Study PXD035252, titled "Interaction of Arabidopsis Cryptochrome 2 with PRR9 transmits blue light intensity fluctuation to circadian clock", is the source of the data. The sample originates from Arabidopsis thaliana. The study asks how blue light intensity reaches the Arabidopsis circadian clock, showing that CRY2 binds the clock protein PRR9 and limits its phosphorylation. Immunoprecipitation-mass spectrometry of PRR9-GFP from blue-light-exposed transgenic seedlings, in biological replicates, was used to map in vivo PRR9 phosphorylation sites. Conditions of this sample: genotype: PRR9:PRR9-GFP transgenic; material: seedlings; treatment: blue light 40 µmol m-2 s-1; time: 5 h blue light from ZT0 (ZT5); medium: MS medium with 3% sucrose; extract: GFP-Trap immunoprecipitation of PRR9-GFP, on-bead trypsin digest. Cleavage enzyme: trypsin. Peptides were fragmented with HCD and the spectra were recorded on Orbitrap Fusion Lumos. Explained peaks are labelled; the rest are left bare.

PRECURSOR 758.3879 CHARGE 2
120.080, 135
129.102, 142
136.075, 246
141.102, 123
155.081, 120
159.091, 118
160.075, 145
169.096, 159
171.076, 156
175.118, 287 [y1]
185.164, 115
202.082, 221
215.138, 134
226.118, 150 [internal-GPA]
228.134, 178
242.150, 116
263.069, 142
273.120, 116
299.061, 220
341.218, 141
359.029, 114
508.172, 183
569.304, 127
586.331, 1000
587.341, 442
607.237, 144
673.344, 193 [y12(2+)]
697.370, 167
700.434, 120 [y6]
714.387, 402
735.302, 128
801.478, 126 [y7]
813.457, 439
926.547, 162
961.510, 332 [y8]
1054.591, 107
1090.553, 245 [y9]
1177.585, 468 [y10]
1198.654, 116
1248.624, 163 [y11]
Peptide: LGPASEC(cam)TLGELLR
ID confidence: high
PTMs: carbamidomethylation on C7; Formula: C64H110N18O22S; Monoisotopic mass: 1514.7763 Da; Error: -9.9 ppm; Matched intensity: 25%; Backbone bonds with an ion: 8 of 13; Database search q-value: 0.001; Order taken from the database: L1-G2, L9-L13